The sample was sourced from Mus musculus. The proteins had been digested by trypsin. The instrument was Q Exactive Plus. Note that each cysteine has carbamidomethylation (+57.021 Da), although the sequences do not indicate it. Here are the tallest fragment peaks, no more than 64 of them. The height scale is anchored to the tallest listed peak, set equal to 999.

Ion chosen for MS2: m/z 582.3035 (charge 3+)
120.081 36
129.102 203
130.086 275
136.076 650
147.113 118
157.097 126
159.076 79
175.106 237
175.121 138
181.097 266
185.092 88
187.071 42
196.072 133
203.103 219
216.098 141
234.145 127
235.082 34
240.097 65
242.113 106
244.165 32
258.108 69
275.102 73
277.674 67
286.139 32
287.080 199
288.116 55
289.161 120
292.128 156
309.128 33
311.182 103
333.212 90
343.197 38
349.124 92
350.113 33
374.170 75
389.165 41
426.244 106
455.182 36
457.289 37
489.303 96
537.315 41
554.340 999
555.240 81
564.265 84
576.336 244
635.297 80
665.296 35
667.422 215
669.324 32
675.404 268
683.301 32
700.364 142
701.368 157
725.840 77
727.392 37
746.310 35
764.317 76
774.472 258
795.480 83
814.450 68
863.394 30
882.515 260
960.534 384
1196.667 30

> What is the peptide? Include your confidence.
YQQETNVSQLPGRPK
Confidence: 99%

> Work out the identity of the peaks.
147.113 (y1), 244.165 (y2), 457.289 (y4), 554.340 (y5), 277.674 (y5(2+)), 667.422 (y6), 795.480 (y7), 882.515 (y8), 1196.667 (y11), 727.392 (y13(2+)), 292.128 (b2), 764.317 (b6), 863.394 (b7), 129.102 (y1-18), 130.086 (y1-17), 537.315 (y5-17), 275.102 (b2-17), 746.310 (b6-18), 311.182 (int PGR), 136.076 (imm. Y)
Looks chimeric with: TTGEVVSGVVSK (2+), giving 203.103 (b2), 234.145 (y2), 333.212 (y3), 389.165 (b4), 489.303 (y5), 576.336 (y6), 675.404 (y7), 774.472 (y8), 960.534 (y10)